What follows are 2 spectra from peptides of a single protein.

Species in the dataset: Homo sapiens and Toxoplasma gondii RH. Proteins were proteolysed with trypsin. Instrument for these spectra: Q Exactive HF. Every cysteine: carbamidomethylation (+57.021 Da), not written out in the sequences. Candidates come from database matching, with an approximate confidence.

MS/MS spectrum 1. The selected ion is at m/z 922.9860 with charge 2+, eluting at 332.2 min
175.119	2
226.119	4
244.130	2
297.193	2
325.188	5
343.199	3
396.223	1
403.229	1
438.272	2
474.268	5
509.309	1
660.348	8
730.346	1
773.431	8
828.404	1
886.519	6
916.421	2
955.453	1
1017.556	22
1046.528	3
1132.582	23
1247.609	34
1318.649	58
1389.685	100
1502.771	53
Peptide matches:
* AATVIAADDMLLWALDR (very high, 99%)
Explained peaks: 175.119 is y1, 403.229 is y3, 474.268 is y4, 660.348 is y5, 773.431 is y6, 886.519 is y7, 1017.556 is y8, 1132.582 is y9, 1247.609 is y10, 1318.649 is y11, 1389.685 is y12, 1502.771 is y13, 244.130 is b3, 343.199 is b4, 828.404 is b9, 226.119 is b3-H2O, 325.188 is b4-H2O, 438.272 is b5-H2O, 509.309 is b6-H2O

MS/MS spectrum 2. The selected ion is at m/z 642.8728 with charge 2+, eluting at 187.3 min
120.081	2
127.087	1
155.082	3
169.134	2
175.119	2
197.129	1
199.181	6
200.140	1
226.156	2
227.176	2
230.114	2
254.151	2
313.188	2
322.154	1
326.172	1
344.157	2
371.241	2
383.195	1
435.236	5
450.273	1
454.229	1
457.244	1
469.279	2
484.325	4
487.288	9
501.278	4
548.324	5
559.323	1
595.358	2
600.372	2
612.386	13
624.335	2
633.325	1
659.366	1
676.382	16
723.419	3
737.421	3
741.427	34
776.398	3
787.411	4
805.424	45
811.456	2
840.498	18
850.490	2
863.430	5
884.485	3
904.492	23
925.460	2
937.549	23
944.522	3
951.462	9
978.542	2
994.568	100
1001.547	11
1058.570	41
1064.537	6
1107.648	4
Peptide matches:
* LLGPVEQILM[Oxidation]R (very high, 99%)
Explained peaks: 175.119 is y1, 322.154 is y2, 435.236 is y3, 548.324 is y4, 676.382 is y5, 805.424 is y6, 904.492 is y7, 1001.547 is y8, 501.278 is y8²⁺, 1058.570 is y9, 227.176 is b2, 737.421 is b7, 371.241 is y3-CH4SO, 484.325 is y4-CH4SO, 612.386 is y5-CH4SO, 741.427 is y6-CH4SO, 787.411 is y6-H2O, 840.498 is y7-CH4SO, 937.549 is y8-CH4SO, 469.279 is y8-CH4SO²⁺, 994.568 is y9-CH4SO, 1107.648 is y10-CH4SO, 199.181 is a2, 254.151 is internal-GPV, 326.172 is internal-PVE, 383.195 is internal-GPVE, 454.229 is internal-PVEQ

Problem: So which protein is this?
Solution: cAMP-dependent protein kinase regulatory subunit (BN1205_089740, A0A0F7UTU3, Toxoplasma gondii).

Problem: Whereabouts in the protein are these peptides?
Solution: AATVIAADDMLLWALDR (214-230), LLGPVEQILMR (354-364).

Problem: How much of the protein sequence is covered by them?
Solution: In residues: 28 of 385, or 7%.